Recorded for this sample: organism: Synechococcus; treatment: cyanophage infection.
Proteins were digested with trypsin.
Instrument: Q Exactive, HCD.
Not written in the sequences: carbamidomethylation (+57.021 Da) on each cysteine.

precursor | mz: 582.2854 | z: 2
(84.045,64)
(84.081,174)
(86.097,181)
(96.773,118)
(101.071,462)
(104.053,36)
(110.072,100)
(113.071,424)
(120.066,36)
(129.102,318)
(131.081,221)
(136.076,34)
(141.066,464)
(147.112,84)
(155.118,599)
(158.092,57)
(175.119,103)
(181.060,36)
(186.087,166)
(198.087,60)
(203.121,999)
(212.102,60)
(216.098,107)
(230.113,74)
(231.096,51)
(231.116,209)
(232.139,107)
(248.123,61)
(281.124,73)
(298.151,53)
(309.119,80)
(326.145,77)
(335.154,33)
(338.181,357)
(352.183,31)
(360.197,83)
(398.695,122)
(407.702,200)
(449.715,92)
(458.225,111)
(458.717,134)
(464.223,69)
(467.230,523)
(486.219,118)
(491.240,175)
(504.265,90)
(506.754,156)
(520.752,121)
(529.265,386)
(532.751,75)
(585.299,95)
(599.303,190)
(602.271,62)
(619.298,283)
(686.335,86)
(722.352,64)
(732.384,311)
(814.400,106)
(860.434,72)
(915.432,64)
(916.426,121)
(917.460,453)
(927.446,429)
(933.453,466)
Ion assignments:
mz,ion
120.066,y1
248.123,y2
335.154,y3
585.299,y5
722.352,y6
933.453,y8
467.230,y8^2+
532.751,y9^2+
231.116,b2
230.113,y2-H2O
231.096,y2-NH3
915.432,y8-H2O
916.426,y8-NH3
458.225,y8-H2O^2+
449.715,b8-H2O^2+
203.121,a2
338.181,internal HLS
486.219,internal PNHH
599.303,internal PNHHL
686.335,internal PNHHLS
84.045,immonium Q-NH3
86.097,immonium L/I
101.071,immonium Q
104.053,immonium M
110.072,immonium H
Plausible peptides:
1. VMPNHHLSQT 0.99
Formula: C49H78N16O15S
Monoisotopic mass: 1162.5553 Da
Matched intensity: 41%
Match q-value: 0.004
Observed mass: 1162.556 Da
Specificity: one end was not made by the enzyme
Stretches of unproven order: P3-N4, H6-L7